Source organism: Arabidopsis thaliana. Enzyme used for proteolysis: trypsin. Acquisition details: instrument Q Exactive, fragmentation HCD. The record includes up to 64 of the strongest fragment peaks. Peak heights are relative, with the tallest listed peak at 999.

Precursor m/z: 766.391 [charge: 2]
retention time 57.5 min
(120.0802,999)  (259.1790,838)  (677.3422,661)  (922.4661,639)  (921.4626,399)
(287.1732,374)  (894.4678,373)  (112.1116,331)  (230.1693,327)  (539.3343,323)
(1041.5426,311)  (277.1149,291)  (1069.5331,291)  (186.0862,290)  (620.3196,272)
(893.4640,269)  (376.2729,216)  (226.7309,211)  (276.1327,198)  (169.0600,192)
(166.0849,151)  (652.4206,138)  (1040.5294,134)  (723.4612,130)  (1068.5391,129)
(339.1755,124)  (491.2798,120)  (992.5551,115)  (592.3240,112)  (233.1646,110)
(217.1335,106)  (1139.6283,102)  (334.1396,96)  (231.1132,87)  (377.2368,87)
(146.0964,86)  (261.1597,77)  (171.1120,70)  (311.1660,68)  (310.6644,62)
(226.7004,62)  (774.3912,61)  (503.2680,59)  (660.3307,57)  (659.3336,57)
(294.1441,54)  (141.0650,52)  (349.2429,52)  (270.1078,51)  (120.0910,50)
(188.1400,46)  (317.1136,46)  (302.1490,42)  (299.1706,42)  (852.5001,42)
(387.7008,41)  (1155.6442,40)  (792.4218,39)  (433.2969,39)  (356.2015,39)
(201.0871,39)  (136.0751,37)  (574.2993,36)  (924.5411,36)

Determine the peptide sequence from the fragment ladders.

The precursor sits at m/z 766.391 with charge 2+, so the neutral mass is 1530.767 Da.

The b ions, taken from the N-terminus, build up from a proton (1.007):
b1 377.2368: +376.2295 = F with the terminal +229.16
b2 491.2798: +114.0430 = N
b3 620.3196: +129.0398 = E
b4 677.3422: +57.0226 = G
b5 774.3912: +97.0490 = P
b6 921.4626: +147.0714 = F
b7 1068.5391: +147.0765 = F
Step from the final b ion to the whole peptide (MH+ - H2O): 445.23 = a gap, left open

These singly charged ions give only part of the sequence: (tmt)-FNEGPFF<445.23>.

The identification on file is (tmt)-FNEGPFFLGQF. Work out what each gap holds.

445.23 Da is LGQF, whose residues add up to 445.233.
The peptide's calculated mass is 1530.771 Da.

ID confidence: 99%
Ion assignments: Imm-F (120.0802) | y1+ (166.0849) | whole tag (230.1693) | y2-H2O+ (276.1327) | y2-NH3+ (277.1149) | y2+ (294.1441) | int LGQ (299.1706) | int GPF (302.1490) | y3-NH3+ (334.1396) | a1+ (349.2429) | b1+ (377.2368) | b2+ (491.2798) | a3+ (592.3240) | b3+ (620.3196) | b4-H2O+ (659.3336) | b4+ (677.3422) | b5+ (774.3912) | a6+ (893.4640) | b6+ (921.4626) | a7+ (1040.5294) | b7+ (1068.5391)